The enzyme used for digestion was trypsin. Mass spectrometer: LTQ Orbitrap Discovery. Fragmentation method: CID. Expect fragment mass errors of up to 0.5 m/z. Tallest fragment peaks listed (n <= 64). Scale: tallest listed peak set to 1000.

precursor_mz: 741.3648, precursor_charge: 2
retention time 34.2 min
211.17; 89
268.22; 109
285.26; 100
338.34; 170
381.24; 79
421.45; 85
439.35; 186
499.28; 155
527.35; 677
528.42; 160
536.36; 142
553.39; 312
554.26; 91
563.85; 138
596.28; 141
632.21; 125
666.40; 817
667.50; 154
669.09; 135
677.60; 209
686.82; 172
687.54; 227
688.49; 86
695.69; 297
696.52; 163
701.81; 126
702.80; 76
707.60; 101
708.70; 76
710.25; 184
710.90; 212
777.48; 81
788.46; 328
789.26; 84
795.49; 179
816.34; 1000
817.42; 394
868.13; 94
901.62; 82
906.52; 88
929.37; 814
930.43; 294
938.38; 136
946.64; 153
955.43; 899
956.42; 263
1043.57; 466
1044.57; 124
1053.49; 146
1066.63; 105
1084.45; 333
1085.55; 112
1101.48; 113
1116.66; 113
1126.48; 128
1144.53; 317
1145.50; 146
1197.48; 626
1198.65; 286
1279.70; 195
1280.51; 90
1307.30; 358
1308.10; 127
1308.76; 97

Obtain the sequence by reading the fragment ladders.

In neutral form, the 2+ precursor at m/z 741.3648 has a mass of 1480.715 Da.

y series, reading in from the C-terminus, initial value water plus a proton (19.018):
y2 338.34: +319.32 = possibly R + Y (order not shown)
y3 439.35: +101.01 = T
y4 553.39: +114.04 = N
y5 666.40: +113.01 = L/I
y6 795.49: +129.09 = E
y7 955.43: +159.94 = C(+57.02)
y8 1084.45: +129.02 = E
y9 1197.48: +113.03 = L/I
Subtracting the last y ion from MH+: 284.24 = possibly F + H, or H + M(+15.99), or K/Q + R (order not shown)

Reading from the N-terminal end, the b series starts at a proton (1.007):
b2 285.26: +284.25 = possibly F + H, or H + M(+15.99), or K/Q + R (order not shown)
b4 527.35: +242.09 = possibly E + L/I, or K/Q + N (order not shown)
b5 687.54: +160.19 = C(+57.02)
b6 816.34: +128.80 = E
b7 929.37: +113.03 = L/I
b8 1043.57: +114.20 = N
b9 1144.53: +100.96 = T
From the end of the b ladder to the whole peptide (MH+, less water): 319.18 = possibly R + Y (order not shown)

What the steps support is <284.25>LEC(+57.02)ELNT<319.32>; they leave the rest open. Each L may be isoleucine.

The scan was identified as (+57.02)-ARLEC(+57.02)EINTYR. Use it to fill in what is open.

- (+57.02)-AR: calculated 284.160, observed 284.25
- YR: calculated 319.164, observed 319.32
Calculated mass 1480.709 Da; observed 1480.715 Da.

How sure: high
Peak assignments:
| m/z | ion |
|---|---|
| 268.22 | b2-NH3 |
| 285.26 | b2 |
| 338.34 | y2 |
| 381.24 | b3-NH3 |
| 439.35 | y3 |
| 499.28 | a4 |
| 527.35 | b4 |
| 528.42 | b4 iso1 |
| 536.36 | y4-NH3 |
| 553.39 | y4 |
| 554.26 | y4 iso1 |
| 666.40 | y5 |
| 667.50 | y5 iso1 |
| 677.60 | y10^2 |
| 687.54 | b5 |
| 688.49 | b5 iso1 |
| 777.48 | y6-H2O |
| 795.49 | y6 |
| 816.34 | b6 |
| 817.42 | b6 iso1 |
| 929.37 | b7 |
| 930.43 | b7 iso1 |
| 938.38 | y7-NH3 |
| 955.43 | y7 |
| 956.42 | y7 iso1 |
| 1043.57 | b8 |
| 1044.57 | b8 iso1 |
| 1084.45 | y8 |
| 1085.55 | y8 iso1 |
| 1126.48 | b9-H2O |
| 1144.53 | b9 |
| 1145.50 | b9 iso1 |
| 1197.48 | y9 |
| 1198.65 | y9 iso1 |